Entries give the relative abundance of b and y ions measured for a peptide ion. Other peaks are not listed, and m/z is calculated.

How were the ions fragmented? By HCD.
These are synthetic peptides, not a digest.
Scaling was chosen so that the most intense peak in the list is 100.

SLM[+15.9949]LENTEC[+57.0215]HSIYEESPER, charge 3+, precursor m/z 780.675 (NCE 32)
175.119 25 y1
201.123 41 b2
348.159 48 b3
401.214 26 y3
461.243 8 b4
488.246 47 y4
617.289 31 y5
623.789 19 y10++
703.804 20 y11++
746.332 39 y6
768.325 10 y12++
818.849 22 y13++
875.870 59 y14++
909.395 100 y7
940.392 53 y15++
996.934 91 y16++
1022.479 38 y8
1070.452 25 y17++
1109.511 67 y9
1246.570 34 y10
1406.600 20 y11
1535.643 10 y12
1750.734 5 y14

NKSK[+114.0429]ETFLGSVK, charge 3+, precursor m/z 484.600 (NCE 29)
147.113 25 y1
243.145 20 b2
246.181 13 y2
252.163 4 y5++
325.697 10 y6++
330.177 11 b3
333.213 6 y3
351.182 4 b5++
390.235 92 y4
401.706 8 b6++
475.241 6 b7++
503.319 100 y5
561.811 4 y9++
572.315 5 b4
605.327 10 y10++
650.387 56 y6
669.375 35 y11++
701.358 10 b5
751.435 56 y7
802.405 11 b6
880.477 27 y8
949.474 9 b7

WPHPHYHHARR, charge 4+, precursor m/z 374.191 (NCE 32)
175.119 26 y1
201.632 1 y3++
226.130 2 y5+++
270.162 10 y4++
280.484 2 y6+++
326.171 7 y7+++
331.220 1 y2
338.691 16 y5++
358.522 8 y8+++
402.257 5 y3
404.208 3 y9+++
420.223 27 y6++
488.752 26 y7++
537.279 100 y8++
539.316 5 y4
605.808 3 y9++
676.375 3 y5
839.438 3 y6

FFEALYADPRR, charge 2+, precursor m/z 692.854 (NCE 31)
175.119 26 y1
295.144 17 b2
389.204 2 y6++
424.187 15 b3
428.273 100 y3
445.746 4 y7++
481.264 15 y8++
495.224 17 b4
543.300 4 y4
545.786 7 y9++
608.308 11 b5
614.337 7 y5
619.320 7 y10++
771.371 4 b6
777.400 11 y6
890.484 4 y7
957.435 9 b8
961.521 4 y8
1090.564 4 y9
1210.589 4 b10

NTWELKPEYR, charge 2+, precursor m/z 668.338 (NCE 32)
175.119 11 y1
216.098 29 b2
338.182 49 y2
346.690 2 y5++
402.177 13 b3
403.232 2 y6++
467.225 2 y3
467.753 4 y7++
531.220 17 b4
560.793 35 y8++
564.278 100 y4
611.317 13 y9++
644.304 3 b5
692.373 41 y5
805.457 48 y6
934.499 45 y7
998.494 2 b8
1120.579 25 y8

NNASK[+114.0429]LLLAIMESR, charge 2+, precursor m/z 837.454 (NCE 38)
175.119 13 y1
229.093 59 b2
262.151 36 y2
300.130 28 b3
387.162 6 b4
391.194 9 y3
522.234 27 y4
635.318 35 y5
706.355 71 y6
819.439 82 y7
932.523 100 y8
1045.607 97 y9
1287.745 33 y10
1374.777 42 y11
1445.814 17 y12

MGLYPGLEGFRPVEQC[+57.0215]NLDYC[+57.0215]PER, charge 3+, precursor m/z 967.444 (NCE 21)
189.069 4 b2
302.153 33 b3
401.214 1 y3
465.217 22 b4
562.269 1 b5
724.308 4 y5
732.375 4 b7
839.335 1 y6
840.361 2 y13++
861.417 2 b8
918.439 4 b9
1020.457 7 y16++
1084.978 7 y17++
1141.520 1 y18++
1170.031 5 y19++
1170.543 6 b20++
1218.557 100 y20++
1300.089 6 y21++
1385.142 1 y23++

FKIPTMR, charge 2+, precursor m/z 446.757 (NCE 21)
276.171 49 b2
309.176 2 y5++
373.223 9 y6++
389.255 40 b3
504.260 100 y4
617.344 67 y5
745.439 1 y6

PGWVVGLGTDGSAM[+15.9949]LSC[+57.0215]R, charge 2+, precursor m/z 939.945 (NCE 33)
155.081 12 b2
175.119 11 y1
341.161 100 b3
422.182 9 y3
440.229 78 b4
535.266 3 y4
539.298 20 b5
596.319 14 b6
682.301 3 y5
709.403 8 b7
897.392 27 y8
1012.419 7 y9
1113.466 7 y10
1170.488 38 y11
1283.572 16 y12
1340.593 46 y13
1439.662 23 y14
1538.730 3 y15

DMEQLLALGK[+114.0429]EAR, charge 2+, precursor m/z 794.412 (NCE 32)
175.119 7 y1
246.156 7 y2
247.075 17 b2
375.199 6 y3
376.117 19 b3
504.176 21 b4
617.260 19 b5
671.378 3 y11++
674.358 58 y5
730.344 6 b6
736.898 3 y12++
787.442 46 y6
801.381 5 b7
858.479 100 y7
971.563 81 y8
1084.647 36 y9
1212.706 14 y10
1341.749 4 y11

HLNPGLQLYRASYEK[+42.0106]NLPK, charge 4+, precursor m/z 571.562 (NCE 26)
147.113 7 y1
231.627 6 b4++
244.166 23 y2
251.150 9 b2
260.137 23 b5++
316.679 10 b6++
357.250 2 y3
365.193 31 b3
380.709 2 b7++
519.267 88 b5
632.352 31 b6
640.351 7 y16+++
641.398 7 y5
675.867 4 b12++
705.872 54 y11++
757.399 8 b13++
760.410 17 b7
762.414 100 y12++
770.441 3 y6
826.444 93 y13++
882.986 13 y14++
963.995 3 b16++